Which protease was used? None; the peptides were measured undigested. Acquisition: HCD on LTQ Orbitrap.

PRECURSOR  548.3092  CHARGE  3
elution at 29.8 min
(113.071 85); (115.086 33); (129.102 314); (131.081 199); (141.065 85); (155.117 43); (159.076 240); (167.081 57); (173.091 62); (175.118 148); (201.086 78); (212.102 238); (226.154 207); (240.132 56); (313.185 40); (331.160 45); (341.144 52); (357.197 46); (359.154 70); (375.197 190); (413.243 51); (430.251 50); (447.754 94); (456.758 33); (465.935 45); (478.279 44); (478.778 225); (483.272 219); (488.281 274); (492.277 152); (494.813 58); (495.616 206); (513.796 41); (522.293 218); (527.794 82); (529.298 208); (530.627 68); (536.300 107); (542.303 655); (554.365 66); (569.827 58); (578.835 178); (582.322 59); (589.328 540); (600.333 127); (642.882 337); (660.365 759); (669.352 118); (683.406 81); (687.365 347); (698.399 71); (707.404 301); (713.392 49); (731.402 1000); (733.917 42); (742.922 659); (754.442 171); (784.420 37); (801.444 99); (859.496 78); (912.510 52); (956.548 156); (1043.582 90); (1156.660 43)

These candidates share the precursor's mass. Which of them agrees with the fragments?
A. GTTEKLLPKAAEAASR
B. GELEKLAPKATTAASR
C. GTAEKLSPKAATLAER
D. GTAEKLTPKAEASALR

Option C, GTAEKLSPKAATLAER.

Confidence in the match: 99%
Peak identities:
ion	m/z
a_2	131.081
b_2-H2O	141.065
b_2	159.076
internal TA	173.091
y_1	175.118
internal AE	201.086
b_3-H2O	212.102
internal PK	226.154
internal SPK	313.185
a_4	331.160
b_4-H2O	341.144
b_4	359.154
y_3	375.197
y_8^2	430.251
b_9-H2O^2	447.754
b_9^2	456.758
y_9^2	478.778
b_10-H2O^2	483.272
y_4	488.281
b_10^2	492.277
y_14^3	495.616
y_10^2	522.293
b_11^2	527.794
y_15^3	529.298
prec-H2O^3	542.303
y_11^2	578.835
b_6-H2O	582.322
y_5	589.328
b_6	600.333
y_12^2	642.882
y_6	660.365
b_7-H2O	669.352
b_7	687.365
y_13-H2O^2	698.399
y_13^2	707.404
y_7-H2O	713.392
y_7	731.402
y_14-H2O^2	733.917
y_14^2	742.922
b_8	784.420
y_8	859.496
b_9	912.510
y_9	956.548
y_10	1043.582
y_11	1156.660